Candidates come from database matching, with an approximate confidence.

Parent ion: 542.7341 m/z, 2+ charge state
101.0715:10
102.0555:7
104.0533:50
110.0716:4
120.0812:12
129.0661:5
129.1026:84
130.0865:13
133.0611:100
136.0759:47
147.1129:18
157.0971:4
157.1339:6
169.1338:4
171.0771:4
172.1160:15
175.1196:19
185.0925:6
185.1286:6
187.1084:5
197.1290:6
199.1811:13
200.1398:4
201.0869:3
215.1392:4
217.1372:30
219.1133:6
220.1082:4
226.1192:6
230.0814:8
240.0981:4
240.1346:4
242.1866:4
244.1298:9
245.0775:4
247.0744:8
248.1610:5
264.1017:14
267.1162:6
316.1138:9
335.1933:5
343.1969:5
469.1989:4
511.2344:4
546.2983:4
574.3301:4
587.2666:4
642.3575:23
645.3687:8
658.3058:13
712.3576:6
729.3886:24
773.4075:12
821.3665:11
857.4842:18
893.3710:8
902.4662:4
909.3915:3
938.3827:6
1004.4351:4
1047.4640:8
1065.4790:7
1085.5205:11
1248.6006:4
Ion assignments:
- 133.0611: y1 +N
- 264.1017: y2 +M
- 244.1298: b2 +KD
- 343.1969: b3 +V
- 587.2666: b5 +DE
- 658.3058: b6 +A
- 821.3665: b7 +Y
- 247.0744: y2-NH3
- 226.1192: b2-H2O
- 316.1138: internal DEA
- 102.0555: immonium E
- 104.0533: immonium M
- 136.0759: immonium Y
Top candidate: KDVDEAYMN [99%]
Modified residues: none | Theoretical neutral mass: 1083.4543 Da | Precursor error: -0.6 ppm | Bond coverage: 6 of 8 | Protein: Keratin, type II cytoskeletal 8 (KRT8, P05787) | Protein positions: 198-206 | Protein's organism: Homo sapiens | Specificity: one end was not made by the enzyme

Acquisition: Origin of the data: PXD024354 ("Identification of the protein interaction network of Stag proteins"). The origin of the sample is Homo sapiens. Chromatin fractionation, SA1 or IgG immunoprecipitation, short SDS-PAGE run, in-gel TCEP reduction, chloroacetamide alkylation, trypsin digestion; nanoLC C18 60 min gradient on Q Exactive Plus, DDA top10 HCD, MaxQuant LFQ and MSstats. The sample: strain: HCT116 RAD21-mAID-mClover OsTIR1; material: chromatin-bound protein immunoprecipitate. Proteolysis: trypsin. Processing: isotope clusters collapsed and converted to charge 1; other peaks left as measured.